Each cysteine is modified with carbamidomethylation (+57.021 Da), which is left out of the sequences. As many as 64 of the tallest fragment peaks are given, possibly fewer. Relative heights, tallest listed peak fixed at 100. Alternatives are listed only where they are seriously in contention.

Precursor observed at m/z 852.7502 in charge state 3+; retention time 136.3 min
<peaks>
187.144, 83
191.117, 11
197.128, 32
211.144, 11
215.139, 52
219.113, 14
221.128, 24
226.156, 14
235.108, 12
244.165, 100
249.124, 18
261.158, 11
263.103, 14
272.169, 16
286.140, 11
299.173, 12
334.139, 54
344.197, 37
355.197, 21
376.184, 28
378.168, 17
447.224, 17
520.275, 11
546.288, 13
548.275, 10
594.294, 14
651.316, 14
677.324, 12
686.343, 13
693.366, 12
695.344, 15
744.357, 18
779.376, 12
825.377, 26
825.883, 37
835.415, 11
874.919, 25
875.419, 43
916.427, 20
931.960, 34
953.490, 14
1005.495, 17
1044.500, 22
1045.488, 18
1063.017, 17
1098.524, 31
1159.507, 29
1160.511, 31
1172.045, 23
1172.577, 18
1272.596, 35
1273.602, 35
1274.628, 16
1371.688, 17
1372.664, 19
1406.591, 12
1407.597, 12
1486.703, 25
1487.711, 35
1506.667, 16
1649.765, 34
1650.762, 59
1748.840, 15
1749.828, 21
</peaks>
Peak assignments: 244.165 y2, 520.275 y4, 651.316 y5, 779.376 y6, 916.427 y7, 1044.500 y8, 1159.507 y9, 1272.596 y10, 1371.688 y11, 686.343 y11(2+), 1486.703 y12, 1649.765 y13, 825.377 y13(2+), 1748.840 y14, 874.919 y14(2+), 215.139 b2, 548.275 b5, 695.344 b6, 953.490 b16(2+), 226.156 y2-18, 355.197 y3-18, 197.128 b2-18, 344.197 b3-18, 677.324 b6-18, 187.144 a2, 191.117 int FA-28, 219.113 int FA, 221.128 int TF-28, 235.108 int DF-28, 249.124 int TF, 261.158 int FL, 263.103 int DF, 334.139 int FAD, 376.184 int DFL, 378.168 int VYD, 447.224 int ADFL, 825.883 y13(2+)+i, 875.419 y14(2+)+i, 1160.511 y9+i, 1273.602 y10+i, 1487.711 y12+i, 1650.762 y13+i
Leading candidate: ITFADFLVYDVLDQHQMFEPK [0.99]
PTMs: none
Formula: C120H174N26O34S
Theoretical neutral mass: 2555.2406 Da
Mass error: -4.6 ppm
Share of listed intensity explained: 76%
Backbone bonds with an ion: 15 of 20
Neutral mass: 2555.229 Da

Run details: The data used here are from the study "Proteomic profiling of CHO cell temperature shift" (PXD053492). Derived from Cricetulus griseus. Recorded for this sample: strain: CHO-K1 (monoclonal antibody producing); material: cells; medium: SFM-II; treatment: temperature shift to 31 °C. The digest was prepared with trypsin. Instrument = Orbitrap Eclipse; fragmentation = HCD.